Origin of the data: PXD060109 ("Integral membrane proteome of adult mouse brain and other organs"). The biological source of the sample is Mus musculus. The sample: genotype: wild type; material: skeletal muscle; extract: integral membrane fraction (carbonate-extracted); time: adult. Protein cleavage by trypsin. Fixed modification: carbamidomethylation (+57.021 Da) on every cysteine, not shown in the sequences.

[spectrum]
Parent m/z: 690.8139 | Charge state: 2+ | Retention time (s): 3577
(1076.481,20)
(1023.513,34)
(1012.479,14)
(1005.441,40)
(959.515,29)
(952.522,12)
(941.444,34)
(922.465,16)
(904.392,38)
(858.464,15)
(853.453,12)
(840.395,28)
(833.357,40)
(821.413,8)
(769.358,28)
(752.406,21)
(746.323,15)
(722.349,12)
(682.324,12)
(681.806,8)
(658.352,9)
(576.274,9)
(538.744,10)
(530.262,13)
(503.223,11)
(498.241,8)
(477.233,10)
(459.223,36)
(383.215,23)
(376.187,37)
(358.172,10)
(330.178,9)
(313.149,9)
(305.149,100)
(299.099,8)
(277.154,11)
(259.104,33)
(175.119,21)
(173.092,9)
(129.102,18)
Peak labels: 175.119 = y1, 383.215 = y3, 498.241 = y4, 746.323 = y6, 833.357 = y7, 904.392 = y8, 1005.441 = y9, 503.223 = y9^2, 1076.481 = y10, 538.744 = y10^2, 305.149 = b2, 376.187 = b3, 477.233 = b4, 682.324 = y6-CH4SO, 769.358 = y7-CH4SO, 840.395 = y8-CH4SO, 941.444 = y9-CH4SO, 1012.479 = y10-CH4SO, 358.172 = b3-H2O, 459.223 = b4-H2O, 530.262 = b5-H2O, 277.154 = a2, 681.806 = precursor-H2O^2, 173.092 = internal AT
Interpretation: (fo)-YLATASTM(ox)DHAR
Estimated confidence: highly likely
Elemental formula: C57H89N17O21S | Calculated monoisotopic mass: 1379.6140 Da | Error: -0.5 ppm | Bond coverage: 8 of 11 | Protein: Myelin basic protein (Mbp, P04370) | Order not fixed by the main ion series: Y1-L2, T7-M8, H10-A11